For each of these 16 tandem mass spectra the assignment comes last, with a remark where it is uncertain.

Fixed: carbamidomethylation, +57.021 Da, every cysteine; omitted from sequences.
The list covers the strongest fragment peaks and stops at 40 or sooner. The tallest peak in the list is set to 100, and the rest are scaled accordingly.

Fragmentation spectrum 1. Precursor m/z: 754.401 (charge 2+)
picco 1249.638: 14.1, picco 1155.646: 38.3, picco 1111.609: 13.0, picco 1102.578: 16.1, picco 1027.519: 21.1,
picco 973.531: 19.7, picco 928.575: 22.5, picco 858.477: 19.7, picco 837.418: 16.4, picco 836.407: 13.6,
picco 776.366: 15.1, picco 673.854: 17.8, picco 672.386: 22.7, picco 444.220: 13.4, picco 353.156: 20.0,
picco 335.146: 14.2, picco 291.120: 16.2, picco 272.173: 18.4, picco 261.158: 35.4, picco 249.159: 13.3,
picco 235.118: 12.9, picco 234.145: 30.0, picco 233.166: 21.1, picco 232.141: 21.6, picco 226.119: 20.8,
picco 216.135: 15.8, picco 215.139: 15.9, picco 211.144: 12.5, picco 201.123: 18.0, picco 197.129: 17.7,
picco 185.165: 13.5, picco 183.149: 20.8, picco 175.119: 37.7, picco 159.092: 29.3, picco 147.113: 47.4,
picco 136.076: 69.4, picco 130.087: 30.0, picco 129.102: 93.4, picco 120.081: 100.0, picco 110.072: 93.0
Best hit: NTHPSLWPDIISK (prob. 90%)
Chemical formula: C69H106N18O20; Theoretical neutral mass: 1506.7831 Da; Measured neutral mass: 1506.787 Da
Peak identities: 129.102 = y1-18, 110.072 = imm H, 147.113 = y1, 1155.646 = y10, 130.087 = y1-17, 234.145 = y2, 159.092 = imm W, 672.386 = y6, 353.156 = b3, 858.477 = y7, 216.135 = y2-18, 335.146 = b3-18, 836.407 = b7

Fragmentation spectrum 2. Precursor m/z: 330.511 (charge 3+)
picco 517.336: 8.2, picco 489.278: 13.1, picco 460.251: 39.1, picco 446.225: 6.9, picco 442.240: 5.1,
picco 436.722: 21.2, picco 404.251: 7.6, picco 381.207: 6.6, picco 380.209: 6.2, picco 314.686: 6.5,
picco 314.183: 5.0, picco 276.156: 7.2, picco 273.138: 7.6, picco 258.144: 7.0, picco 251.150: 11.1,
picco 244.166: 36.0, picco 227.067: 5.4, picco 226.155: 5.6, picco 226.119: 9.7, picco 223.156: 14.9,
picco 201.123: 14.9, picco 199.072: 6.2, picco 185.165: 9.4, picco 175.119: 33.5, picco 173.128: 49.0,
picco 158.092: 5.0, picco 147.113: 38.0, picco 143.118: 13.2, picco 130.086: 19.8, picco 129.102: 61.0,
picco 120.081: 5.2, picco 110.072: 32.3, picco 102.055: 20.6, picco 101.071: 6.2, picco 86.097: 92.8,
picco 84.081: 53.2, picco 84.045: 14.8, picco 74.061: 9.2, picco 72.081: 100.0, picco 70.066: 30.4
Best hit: VEDELKEK (prob. 98%)
Chemical formula: C42H72N10O17; Theoretical neutral mass: 988.5077 Da; Measured neutral mass: 988.511 Da
Peak identities: 72.081 = imm V, 86.097 = imm L/I, 129.102 = y1-18, 84.081 = imm K-17, 147.113 = y1, 436.722 = y7-18^2, 102.055 = imm E, 130.086 = y1-17, 201.123 = a2, 84.045 = imm E-18, 74.061 = y1^2, 517.336 = y4, 404.251 = y3, 276.156 = y2, 258.144 = y2-18, 381.207 = y6^2, 314.686 = y5-18^2

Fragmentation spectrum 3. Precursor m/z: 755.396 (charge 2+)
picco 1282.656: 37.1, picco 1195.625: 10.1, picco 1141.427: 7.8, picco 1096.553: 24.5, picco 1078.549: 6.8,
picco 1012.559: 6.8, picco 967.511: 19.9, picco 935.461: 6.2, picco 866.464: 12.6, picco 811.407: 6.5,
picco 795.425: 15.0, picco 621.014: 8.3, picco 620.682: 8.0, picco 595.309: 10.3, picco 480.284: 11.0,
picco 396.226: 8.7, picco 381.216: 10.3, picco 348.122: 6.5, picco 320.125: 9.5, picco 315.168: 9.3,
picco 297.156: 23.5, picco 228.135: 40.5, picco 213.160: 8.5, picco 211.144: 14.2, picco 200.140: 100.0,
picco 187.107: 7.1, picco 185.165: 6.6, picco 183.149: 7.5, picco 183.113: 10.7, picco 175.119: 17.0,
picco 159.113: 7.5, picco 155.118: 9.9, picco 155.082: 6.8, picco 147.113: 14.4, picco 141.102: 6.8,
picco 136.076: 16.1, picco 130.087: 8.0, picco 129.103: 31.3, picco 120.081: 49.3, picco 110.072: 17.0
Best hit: NISVETASLDVYAK (prob. 99%)
Chemical formula: C66H108N16O24; Theoretical neutral mass: 1508.7722 Da; Measured neutral mass: 1508.777 Da
Peak identities: 200.140 = a2, 228.135 = b2, 1282.656 = y12, 129.103 = y1-18, 1096.553 = y10, 297.156 = b3-18, 967.511 = y9, 136.076 = imm Y, 795.425 = y7, 147.113 = y1, 866.464 = y8, 480.284 = y4, 381.216 = y3, 595.309 = y5, 1195.625 = y11, 315.168 = b3, 396.226 = b4-18, 130.087 = y1-17, 159.113 = int SV-28, 187.107 = int SV, 1078.549 = y10-18

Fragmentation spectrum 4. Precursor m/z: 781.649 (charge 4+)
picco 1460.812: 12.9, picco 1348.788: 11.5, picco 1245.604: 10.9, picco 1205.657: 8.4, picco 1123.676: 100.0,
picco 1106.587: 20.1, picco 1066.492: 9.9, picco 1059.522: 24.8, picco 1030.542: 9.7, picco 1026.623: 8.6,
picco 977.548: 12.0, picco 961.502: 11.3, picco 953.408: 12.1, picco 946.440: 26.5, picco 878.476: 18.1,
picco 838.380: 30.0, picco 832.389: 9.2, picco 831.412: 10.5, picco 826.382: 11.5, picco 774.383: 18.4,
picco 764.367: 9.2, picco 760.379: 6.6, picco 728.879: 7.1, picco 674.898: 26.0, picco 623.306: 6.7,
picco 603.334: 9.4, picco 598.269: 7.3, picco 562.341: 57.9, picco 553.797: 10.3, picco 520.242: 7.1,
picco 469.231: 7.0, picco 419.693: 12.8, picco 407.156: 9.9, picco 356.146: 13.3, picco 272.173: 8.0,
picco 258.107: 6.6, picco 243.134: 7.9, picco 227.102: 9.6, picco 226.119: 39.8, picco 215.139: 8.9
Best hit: KGPAPELQGVEVALAPEELELDPM[Oxidation]AM[Oxidation]TQK (prob. 90%)
Chemical formula: C135H223N33O47S2; Theoretical neutral mass: 3122.5516 Da; Measured neutral mass: 3122.567 Da
Peak identities: 226.119 = int GPA, 838.380 = y7, 1106.587 = b11, 774.383 = y7-64, 878.476 = b9, 356.146 = int PEE, 1460.812 = b15, 419.693 = y7^2, 953.408 = y8, 977.548 = b10, 553.797 = b11^2, 1066.492 = y9, 603.334 = b12^2, 832.389 = y14^2, 1205.657 = b12, 598.269 = y10^2, 469.231 = int PEEL

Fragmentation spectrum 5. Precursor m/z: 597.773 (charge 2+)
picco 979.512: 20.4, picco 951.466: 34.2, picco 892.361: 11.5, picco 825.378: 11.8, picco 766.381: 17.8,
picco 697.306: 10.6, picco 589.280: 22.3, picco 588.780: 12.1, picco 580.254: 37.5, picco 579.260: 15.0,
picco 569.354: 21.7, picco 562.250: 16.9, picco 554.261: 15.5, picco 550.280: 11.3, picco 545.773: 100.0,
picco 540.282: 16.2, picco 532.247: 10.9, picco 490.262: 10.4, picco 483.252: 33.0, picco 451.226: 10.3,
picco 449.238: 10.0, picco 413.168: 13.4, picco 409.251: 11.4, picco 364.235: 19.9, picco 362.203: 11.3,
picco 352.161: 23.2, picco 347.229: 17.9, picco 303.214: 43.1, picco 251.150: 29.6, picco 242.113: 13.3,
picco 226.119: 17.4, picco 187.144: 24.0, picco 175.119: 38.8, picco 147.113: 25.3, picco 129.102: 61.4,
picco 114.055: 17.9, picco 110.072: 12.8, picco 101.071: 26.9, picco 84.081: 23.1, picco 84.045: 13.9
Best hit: [Acetyl]-AQQQM[Oxidation]TSSQK (prob. 99%)
Chemical formula: C46H79N15O20S; Theoretical neutral mass: 1193.5347 Da; Measured neutral mass: 1193.531 Da
Peak identities: 129.102 = y1-18, 101.071 = imm Q, 147.113 = y1, 352.161 = b3-18, 84.081 = imm K-17, 114.055 = b1, 84.045 = imm Q-17, 242.113 = b2, 825.378 = y7, 550.280 = y5, 362.203 = y3, 532.247 = y9-18^2, 449.238 = y4

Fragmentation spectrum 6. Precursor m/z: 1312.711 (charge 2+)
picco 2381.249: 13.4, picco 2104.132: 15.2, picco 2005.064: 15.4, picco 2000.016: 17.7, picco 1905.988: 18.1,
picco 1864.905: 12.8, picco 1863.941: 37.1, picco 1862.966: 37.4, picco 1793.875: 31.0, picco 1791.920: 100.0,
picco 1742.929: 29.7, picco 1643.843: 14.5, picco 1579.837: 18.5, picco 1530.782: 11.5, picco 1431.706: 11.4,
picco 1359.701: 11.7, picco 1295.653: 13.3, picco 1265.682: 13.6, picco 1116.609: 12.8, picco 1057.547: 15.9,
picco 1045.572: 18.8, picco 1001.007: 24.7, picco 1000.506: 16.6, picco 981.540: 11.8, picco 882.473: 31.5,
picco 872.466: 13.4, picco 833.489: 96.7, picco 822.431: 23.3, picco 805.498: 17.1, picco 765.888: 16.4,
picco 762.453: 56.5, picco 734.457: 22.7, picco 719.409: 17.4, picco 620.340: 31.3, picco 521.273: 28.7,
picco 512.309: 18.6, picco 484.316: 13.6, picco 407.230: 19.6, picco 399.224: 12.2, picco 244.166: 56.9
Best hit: LVEGILHAPDAGWGNLVYVVNYPK (prob. 90%)
Chemical formula: C124H186N30O33; Theoretical neutral mass: 2623.3799 Da; Measured neutral mass: 2623.407 Da
Peak identities: 1791.920 = y16, 833.489 = b8, 244.166 = y2, 762.453 = b7, 1862.966 = y17, 882.473 = y7, 620.340 = y5, 1742.929 = b17, 521.273 = y4, 1001.007 = y18^2 isotope, 822.431 = b16^2, 734.457 = a7, 407.230 = y3, 1045.572 = b10, 512.309 = b5, 1579.837 = y14, 1905.988 = b18, 2000.016 = y18, 719.409 = y6, 805.498 = a8, 1000.506 = y18^2, 765.888 = b15^2, 2005.064 = b19, 2104.132 = b20, 1643.843 = b16, 484.316 = a5, 1265.682 = y11, 2381.249 = b22, 1116.609 = b11, 399.224 = b4, 981.540 = y8, 1359.701 = b13, 1530.782 = b15

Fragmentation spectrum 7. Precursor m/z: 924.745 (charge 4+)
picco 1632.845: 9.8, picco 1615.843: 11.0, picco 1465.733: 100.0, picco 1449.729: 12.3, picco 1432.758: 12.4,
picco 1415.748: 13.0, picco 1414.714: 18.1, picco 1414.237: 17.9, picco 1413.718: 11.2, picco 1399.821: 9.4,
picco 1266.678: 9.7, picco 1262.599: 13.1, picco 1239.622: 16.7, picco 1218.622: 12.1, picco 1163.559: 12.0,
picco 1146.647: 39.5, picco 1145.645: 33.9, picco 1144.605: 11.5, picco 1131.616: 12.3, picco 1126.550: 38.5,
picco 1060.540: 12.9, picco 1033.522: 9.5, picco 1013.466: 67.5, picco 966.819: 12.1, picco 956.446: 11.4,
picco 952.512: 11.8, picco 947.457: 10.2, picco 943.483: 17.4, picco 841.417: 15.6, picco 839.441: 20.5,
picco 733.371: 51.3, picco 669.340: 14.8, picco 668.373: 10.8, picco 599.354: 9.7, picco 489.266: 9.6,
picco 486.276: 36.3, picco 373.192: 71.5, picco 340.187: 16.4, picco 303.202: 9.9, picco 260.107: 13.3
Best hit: IMQLISIAPENLQHDIITSLPEILGDSQHADVGK (prob. 90%)
Chemical formula: C162H267N43O53S; Theoretical neutral mass: 3694.9240 Da; Measured neutral mass: 3694.951 Da
Peak identities: 1465.733 = y14, 373.192 = b3, 1013.466 = y10, 733.371 = y14^2, 1126.550 = y11, 486.276 = b4, 1239.622 = y12, 340.187 = int LPE, 841.417 = y8, 260.107 = int MQ, 956.446 = y9, 1413.718 = y26^2, 668.373 = b6-18, 303.202 = y3, 599.354 = b5, 489.266 = y5

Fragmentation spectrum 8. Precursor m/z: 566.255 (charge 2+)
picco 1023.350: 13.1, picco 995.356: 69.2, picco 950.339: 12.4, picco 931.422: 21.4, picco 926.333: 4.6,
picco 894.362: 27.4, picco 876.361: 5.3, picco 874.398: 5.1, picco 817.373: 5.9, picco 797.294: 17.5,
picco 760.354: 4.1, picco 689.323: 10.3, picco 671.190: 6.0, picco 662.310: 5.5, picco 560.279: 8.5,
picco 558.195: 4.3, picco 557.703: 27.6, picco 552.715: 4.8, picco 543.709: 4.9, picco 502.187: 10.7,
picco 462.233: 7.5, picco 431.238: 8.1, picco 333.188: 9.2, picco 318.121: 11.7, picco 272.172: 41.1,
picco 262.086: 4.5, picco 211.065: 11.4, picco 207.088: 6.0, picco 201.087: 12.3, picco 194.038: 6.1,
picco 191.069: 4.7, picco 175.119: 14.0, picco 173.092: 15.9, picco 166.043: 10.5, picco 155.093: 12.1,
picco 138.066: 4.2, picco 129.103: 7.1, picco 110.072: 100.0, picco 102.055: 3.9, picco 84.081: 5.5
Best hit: AEGGGAEEGAGAR (prob. 99%)
Chemical formula: C43H70N16O20; Theoretical neutral mass: 1130.4952 Da; Measured neutral mass: 1130.495 Da
Peak identities: 931.422 = y11, 173.092 = a2, 175.119 = y1, 201.087 = b2, 689.323 = y7, 560.279 = y6, 431.238 = y5, 817.373 = y9, 874.398 = y10, 760.354 = y8, 102.055 = imm E

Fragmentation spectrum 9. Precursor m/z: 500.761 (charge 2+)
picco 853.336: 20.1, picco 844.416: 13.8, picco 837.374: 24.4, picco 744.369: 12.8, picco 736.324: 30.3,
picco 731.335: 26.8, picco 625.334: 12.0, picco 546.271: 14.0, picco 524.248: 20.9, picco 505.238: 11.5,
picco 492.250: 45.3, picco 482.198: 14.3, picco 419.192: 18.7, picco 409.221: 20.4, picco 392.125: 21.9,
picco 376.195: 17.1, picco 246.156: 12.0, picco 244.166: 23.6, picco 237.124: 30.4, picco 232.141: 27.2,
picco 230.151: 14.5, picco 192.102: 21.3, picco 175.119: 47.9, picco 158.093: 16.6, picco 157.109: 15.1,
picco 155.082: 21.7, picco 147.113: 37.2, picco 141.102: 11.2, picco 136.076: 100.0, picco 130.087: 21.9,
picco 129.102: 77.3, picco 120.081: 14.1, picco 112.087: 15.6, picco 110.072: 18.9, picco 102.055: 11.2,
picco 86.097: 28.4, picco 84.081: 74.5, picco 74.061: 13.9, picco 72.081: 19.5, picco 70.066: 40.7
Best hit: RLPEESGGR (prob. 99%)
Chemical formula: C40H69N15O15; Theoretical neutral mass: 999.5098 Da; Measured neutral mass: 999.507 Da
Peak identities: 175.119 = y1, 492.250 = precursor-17^2, 70.066 = imm P, 86.097 = imm L/I, 232.141 = y2, 731.335 = y7, 376.195 = y4, 158.093 = y1-17, 112.087 = imm R-17, 157.109 = y1-18, 844.416 = y8, 625.334 = b5, 505.238 = y5, 102.055 = imm E

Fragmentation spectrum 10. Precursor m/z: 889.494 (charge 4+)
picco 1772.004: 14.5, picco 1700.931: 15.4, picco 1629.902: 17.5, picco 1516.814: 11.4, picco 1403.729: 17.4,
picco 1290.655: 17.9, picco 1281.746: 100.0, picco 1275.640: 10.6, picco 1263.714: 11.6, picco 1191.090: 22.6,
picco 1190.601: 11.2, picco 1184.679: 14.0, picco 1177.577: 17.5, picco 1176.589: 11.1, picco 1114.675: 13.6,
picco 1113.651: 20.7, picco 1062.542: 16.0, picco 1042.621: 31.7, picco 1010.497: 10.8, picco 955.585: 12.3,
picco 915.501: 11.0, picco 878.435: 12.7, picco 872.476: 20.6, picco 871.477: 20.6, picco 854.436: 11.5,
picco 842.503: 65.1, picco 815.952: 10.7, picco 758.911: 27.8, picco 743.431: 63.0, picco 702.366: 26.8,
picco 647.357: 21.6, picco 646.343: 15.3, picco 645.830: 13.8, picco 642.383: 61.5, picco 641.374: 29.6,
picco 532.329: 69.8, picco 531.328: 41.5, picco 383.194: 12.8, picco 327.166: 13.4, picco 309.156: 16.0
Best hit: LLLADENGHVGGLNLLAAGAM[Oxidation]AGVPAASLVTPADVIK (prob. 90%)
Chemical formula: C157H264N42O49S; Theoretical neutral mass: 3553.9178 Da; Measured neutral mass: 3553.947 Da
Peak identities: 1281.746 = y13, 842.503 = y8, 743.431 = y7, 642.383 = y6, 1042.621 = y10, 641.374 = y13^2, 758.911 = b15^2, 702.366 = b14^2, 1113.651 = y11, 1629.902 = b16, 1403.729 = b14, 1700.931 = b17, 1184.679 = y12, 327.166 = int PAAS, 383.194 = int PADV, 955.585 = y9, 1263.714 = y13-18, 1516.814 = b15, 1176.589 = b12

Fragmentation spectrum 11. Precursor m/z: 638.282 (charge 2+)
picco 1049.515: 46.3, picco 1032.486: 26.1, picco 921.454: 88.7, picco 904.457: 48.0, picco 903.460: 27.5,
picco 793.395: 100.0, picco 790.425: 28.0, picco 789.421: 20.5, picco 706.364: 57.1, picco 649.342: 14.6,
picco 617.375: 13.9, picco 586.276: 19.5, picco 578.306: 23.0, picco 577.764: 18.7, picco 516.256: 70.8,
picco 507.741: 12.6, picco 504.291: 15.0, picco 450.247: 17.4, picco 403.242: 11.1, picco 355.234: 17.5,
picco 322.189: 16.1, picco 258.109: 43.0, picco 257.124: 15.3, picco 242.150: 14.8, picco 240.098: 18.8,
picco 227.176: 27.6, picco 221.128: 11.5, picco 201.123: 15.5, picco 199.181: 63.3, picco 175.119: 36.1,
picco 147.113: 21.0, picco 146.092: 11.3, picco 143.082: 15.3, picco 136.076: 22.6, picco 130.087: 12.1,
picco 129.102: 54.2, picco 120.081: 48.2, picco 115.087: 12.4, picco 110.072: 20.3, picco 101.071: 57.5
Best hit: FTNM[Oxidation]M[Oxidation]MIGGNK (prob. 25%); alternatively FTNM[Oxidation]MM[Oxidation]IGGNK (prob. 20%); alternatively FTNMM[Oxidation]M[Oxidation]IGGNK (prob. 10%)
Too few site-determining ions to place the modification firmly.
Measured neutral mass: 1274.549 Da
Peak identities for the first candidate: 129.102 = y1-18, 120.081 = imm F, 147.113 = y1, 130.087 = y1-17, 221.128 = a2

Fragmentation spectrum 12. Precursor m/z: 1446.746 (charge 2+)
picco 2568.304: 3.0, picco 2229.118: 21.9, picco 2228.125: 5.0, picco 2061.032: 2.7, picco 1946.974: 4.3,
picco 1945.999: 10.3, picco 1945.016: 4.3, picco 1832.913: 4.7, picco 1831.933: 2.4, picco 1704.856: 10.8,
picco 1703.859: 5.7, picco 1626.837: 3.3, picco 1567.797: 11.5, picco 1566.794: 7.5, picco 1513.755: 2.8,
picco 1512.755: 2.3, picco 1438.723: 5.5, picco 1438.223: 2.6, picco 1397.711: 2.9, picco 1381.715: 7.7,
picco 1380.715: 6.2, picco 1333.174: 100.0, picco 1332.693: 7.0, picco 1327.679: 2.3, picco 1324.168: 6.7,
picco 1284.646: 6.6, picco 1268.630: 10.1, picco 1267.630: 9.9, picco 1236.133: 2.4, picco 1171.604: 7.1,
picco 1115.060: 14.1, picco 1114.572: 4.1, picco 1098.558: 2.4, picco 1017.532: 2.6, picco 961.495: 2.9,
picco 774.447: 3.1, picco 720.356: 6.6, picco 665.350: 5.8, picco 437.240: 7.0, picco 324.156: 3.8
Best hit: VEPPELPADLQHWISYNEASSQLLR (prob. 90%)
Chemical formula: C130H198N34O41; Theoretical neutral mass: 2891.4454 Da; Measured neutral mass: 2891.477 Da
Peak identities: 1567.797 = y13 isotope, 1704.856 = y14 isotope, 1268.630 = y11 isotope, 1267.630 = y11, 1381.715 = y12 isotope, 1566.794 = y13, 1171.604 = b11-18, 437.240 = int PPEL, 1332.693 = y23^2, 1324.168 = y23-17^2, 1380.715 = y12, 665.350 = b6, 1703.859 = y14, 1438.723 = precursor-17^2 isotope, 2228.125 = y19, 1945.016 = y16, 1114.572 = y19^2, 324.156 = int EPP, 774.447 = y7, 1513.755 = b13 isotope, 1438.223 = precursor-17^2, 1017.532 = y9, 1831.933 = y15, 1512.755 = b13

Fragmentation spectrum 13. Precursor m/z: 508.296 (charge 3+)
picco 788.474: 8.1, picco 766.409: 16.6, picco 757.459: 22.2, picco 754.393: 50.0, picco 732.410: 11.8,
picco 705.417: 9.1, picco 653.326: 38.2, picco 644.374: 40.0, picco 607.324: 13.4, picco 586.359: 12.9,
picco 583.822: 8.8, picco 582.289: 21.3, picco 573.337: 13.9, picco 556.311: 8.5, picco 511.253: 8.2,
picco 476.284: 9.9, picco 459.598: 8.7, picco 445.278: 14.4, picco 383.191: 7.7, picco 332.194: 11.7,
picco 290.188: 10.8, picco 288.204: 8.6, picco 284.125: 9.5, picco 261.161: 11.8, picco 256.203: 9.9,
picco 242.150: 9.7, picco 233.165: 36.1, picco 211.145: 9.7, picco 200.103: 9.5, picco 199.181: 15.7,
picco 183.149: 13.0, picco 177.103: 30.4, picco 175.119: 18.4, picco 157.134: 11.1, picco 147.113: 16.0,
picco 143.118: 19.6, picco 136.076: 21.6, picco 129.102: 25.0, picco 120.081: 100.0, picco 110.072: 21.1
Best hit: DPAVQAAILAQLNAK (prob. 99%)
Chemical formula: C67H115N19O21; Theoretical neutral mass: 1521.8515 Da; Measured neutral mass: 1521.866 Da
Peak identities: 644.374 = y6, 653.326 = b7, 129.102 = y1-18, 757.459 = y7, 582.289 = b6, 766.409 = b8, 147.113 = y1, 445.278 = y4, 573.337 = y5, 332.194 = y3, 284.125 = b3, 556.311 = y5-17, 511.253 = b5, 383.191 = b4

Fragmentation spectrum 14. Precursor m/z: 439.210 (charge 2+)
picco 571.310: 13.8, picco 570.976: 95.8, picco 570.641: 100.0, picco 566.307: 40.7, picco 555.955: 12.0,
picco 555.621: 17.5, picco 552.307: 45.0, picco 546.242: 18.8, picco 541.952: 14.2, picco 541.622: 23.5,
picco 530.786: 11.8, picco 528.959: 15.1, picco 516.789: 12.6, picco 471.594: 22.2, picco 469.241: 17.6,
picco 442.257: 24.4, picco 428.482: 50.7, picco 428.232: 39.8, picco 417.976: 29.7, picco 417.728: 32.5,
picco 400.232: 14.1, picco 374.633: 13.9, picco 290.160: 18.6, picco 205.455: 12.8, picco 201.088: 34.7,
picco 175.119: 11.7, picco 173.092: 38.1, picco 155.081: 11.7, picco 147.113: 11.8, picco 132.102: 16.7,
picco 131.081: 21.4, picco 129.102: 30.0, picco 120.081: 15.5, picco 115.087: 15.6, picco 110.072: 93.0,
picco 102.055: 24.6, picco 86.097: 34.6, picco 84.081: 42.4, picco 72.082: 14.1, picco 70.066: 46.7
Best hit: AEAHHAEL (prob. 95%)
Chemical formula: C37H56N12O13; Theoretical neutral mass: 876.4090 Da; Measured neutral mass: 876.405 Da
Peak identities: 110.072 = imm H, 173.092 = a2, 201.088 = b2, 86.097 = imm L/I, 102.055 = imm E, 546.242 = b5, 469.241 = y4, 132.102 = y1

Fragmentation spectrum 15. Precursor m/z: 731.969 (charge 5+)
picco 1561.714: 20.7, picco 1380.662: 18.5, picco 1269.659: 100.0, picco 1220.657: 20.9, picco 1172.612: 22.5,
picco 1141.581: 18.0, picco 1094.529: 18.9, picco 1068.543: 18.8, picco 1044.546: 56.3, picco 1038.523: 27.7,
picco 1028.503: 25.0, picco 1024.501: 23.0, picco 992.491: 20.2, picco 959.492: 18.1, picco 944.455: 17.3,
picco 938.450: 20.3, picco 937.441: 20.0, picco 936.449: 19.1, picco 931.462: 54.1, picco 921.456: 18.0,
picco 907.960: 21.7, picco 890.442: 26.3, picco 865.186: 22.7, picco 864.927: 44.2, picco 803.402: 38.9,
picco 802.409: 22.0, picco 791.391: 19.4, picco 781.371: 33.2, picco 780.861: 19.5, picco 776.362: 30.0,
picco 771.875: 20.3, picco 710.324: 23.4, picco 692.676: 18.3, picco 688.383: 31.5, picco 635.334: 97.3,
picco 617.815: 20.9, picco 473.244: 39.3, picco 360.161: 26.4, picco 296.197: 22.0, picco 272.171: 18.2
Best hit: VTLFLHNNEVFHEPHIADSWPQLQDHFSAVK (prob. 90%)
Chemical formula: C169H243N45O47; Theoretical neutral mass: 3654.8008 Da; Measured neutral mass: 3654.809 Da
Peak identities: 1269.659 = y11, 635.334 = y11^2, 1044.546 = y9, 931.462 = y8, 864.927 = y15^2, 803.402 = y7, 781.371 = y20^3, 688.383 = y6, 1038.523 = y18^2, 1172.612 = y10, 296.197 = b3-18, 907.960 = b15^2, 771.875 = y13^2, 1094.529 = y19-17^2, 1068.543 = b9, 692.676 = y18^3, 921.456 = y16^2, 944.455 = y24^3

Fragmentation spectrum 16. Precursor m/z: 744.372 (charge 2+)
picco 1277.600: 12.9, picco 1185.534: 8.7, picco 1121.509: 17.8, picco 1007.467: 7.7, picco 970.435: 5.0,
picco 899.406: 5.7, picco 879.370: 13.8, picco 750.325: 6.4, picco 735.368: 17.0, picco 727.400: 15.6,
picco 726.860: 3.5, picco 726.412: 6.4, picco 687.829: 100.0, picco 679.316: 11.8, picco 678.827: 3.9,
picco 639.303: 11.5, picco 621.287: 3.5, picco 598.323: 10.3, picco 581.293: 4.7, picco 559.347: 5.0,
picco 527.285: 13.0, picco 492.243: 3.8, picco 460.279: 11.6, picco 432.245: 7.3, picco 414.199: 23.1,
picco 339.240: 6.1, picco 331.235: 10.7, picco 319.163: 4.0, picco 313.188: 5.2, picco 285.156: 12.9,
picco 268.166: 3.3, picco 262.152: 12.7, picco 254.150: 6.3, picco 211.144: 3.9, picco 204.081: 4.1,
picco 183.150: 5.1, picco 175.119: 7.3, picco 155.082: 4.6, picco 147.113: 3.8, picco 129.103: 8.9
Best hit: IPGVNKEEETESR (prob. 99%)
Chemical formula: C61H102N18O25; Theoretical neutral mass: 1486.7264 Da; Measured neutral mass: 1486.729 Da
Peak identities: 687.829 = y12^2, 1121.509 = y9, 735.368 = precursor-18^2, 879.370 = y7, 1277.600 = y11, 262.152 = y2, 679.316 = y12-17^2, 639.303 = y11^2, 1007.467 = y8, 175.119 = y1, 750.325 = y6, 254.150 = int PGV, 183.150 = a2, 155.082 = int PG, 678.827 = y12-18^2, 211.144 = b2, 492.243 = y4, 621.287 = y5, 268.166 = b3

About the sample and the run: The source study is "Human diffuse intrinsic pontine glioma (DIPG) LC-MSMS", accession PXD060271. Taxon: Homo sapiens. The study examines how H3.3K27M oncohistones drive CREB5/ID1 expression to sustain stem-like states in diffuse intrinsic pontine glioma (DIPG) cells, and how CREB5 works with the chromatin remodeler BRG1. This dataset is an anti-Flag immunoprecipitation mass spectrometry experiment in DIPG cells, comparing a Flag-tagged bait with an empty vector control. Recorded for this sample: material: cells; extract: anti-Flag immunoprecipitation. Proteins were digested with trypsin. For these measurements the instrument was Q Exactive HF and fragmentation was done by HCD.